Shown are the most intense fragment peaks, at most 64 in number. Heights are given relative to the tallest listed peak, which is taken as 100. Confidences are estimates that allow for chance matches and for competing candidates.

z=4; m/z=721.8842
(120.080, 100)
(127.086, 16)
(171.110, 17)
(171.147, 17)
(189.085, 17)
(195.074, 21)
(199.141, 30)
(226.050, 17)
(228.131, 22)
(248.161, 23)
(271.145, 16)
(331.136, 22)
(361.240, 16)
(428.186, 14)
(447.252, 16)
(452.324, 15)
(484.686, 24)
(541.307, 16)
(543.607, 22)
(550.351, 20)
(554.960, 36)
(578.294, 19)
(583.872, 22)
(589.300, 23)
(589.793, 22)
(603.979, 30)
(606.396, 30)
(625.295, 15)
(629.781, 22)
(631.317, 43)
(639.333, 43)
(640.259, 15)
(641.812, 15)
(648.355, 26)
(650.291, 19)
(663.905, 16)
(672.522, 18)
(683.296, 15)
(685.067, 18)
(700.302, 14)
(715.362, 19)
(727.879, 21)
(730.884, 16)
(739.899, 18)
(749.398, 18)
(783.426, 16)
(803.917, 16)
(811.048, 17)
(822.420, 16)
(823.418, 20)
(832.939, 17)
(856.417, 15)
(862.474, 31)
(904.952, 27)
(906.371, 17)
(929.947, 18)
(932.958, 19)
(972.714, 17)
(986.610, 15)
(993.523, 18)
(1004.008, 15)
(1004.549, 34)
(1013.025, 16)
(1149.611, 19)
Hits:
1. VVGFHVLGPNAGEVTQGFAAALK[Carbamyl]C[Carbamidomethyl]GLTK (prob. 40%)
2. another sequence or form (prob. 60%)
Explained peaks: y2 248.161; y3 361.240; y5 578.294; y6 749.398; y7 862.474; y9 1004.549; b2 199.141; b13^2 639.333; b15-17^2 730.884; b17-17^2 823.418; a2 171.147; imm F 120.080

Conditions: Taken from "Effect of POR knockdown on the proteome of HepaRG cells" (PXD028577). The specimen is from Homo sapiens. Experimental condition: strain: HepaRG; material: differentiated HepaRG cells. Peptides were generated by digestion with trypsin. The instrument in this experiment was 6550 iFunnel Q-TOF LC/MS.